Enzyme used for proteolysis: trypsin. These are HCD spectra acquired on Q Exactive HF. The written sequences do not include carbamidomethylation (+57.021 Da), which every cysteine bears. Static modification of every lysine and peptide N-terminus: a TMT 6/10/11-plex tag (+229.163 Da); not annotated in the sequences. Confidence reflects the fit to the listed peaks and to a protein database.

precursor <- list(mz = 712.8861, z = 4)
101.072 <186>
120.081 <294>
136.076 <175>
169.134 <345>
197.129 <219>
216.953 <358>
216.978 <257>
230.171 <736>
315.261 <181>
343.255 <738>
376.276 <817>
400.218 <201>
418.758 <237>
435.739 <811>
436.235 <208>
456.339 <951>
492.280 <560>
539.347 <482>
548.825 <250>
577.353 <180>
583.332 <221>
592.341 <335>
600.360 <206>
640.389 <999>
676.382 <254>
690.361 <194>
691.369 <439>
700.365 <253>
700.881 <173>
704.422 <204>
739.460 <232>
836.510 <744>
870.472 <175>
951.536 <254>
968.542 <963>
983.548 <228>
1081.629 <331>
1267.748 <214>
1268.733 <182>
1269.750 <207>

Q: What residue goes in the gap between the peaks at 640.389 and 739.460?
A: The residue mass of valine (V) is 99.068, which matches the gap of 99.071.

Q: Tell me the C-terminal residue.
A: Lysine (K).

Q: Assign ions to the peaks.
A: [(376.276, "y_1 +K"), (539.347, "y_2 +Y"), (640.389, "y_3 +T"), (739.460, "y_4 +V"), (836.510, "y_5 +P"), (418.758, "y_5^2+"), (951.536, "y_6 +D"), (400.218, "b_5^2+"), (870.472, "b_6 +A"), (435.739, "b_6^2+"), (983.548, "b_7 +L"), (492.280, "b_7^2+"), (548.825, "b_8^2+ +L"), (592.341, "b_9^2+ +S"), (700.365, "b_11^2+ +SE"), (583.332, "b_9-18^2+"), (691.369, "b_11-18^2+"), (169.134, "internal PV-28"), (197.129, "internal PV"), (101.072, "imm. Q"), (120.081, "imm. F"), (136.076, "imm. Y"), (230.171, "tag ion")]

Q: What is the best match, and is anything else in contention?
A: GDHLFALLSSEIQQEDPVTYK
Estimated probability: 0.99

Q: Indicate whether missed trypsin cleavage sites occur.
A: No missed sites.